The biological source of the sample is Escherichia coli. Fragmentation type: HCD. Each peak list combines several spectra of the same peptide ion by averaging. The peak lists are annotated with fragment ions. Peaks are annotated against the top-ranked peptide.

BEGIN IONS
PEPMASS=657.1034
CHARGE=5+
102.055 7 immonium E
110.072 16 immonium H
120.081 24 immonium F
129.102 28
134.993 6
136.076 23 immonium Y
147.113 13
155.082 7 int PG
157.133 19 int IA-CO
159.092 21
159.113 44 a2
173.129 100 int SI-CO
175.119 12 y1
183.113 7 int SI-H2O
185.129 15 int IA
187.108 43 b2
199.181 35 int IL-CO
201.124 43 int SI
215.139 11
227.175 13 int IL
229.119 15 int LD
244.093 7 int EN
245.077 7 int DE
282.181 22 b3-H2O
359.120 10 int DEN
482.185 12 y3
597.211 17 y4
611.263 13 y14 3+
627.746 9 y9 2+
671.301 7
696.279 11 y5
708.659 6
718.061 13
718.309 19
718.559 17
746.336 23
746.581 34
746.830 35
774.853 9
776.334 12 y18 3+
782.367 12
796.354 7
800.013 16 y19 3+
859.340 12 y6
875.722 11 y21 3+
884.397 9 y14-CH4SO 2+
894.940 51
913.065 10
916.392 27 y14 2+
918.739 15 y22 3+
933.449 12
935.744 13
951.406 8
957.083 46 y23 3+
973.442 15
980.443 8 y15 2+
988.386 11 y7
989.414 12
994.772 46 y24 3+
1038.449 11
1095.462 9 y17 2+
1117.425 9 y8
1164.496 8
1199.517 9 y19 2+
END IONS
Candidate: VSILDENIAHDDKPGLYFHEEYVDM(+15.99)C(+57.02)R (secure, 99%)
PTMs: oxidation on M25 and carbamidomethylation on C26; Chemical formula: C143H213N37O48S2; Cleavages seen: 18 of 26; Residues the ladder does not order: V1-S2, N7-I8, P14-F18, M25-C26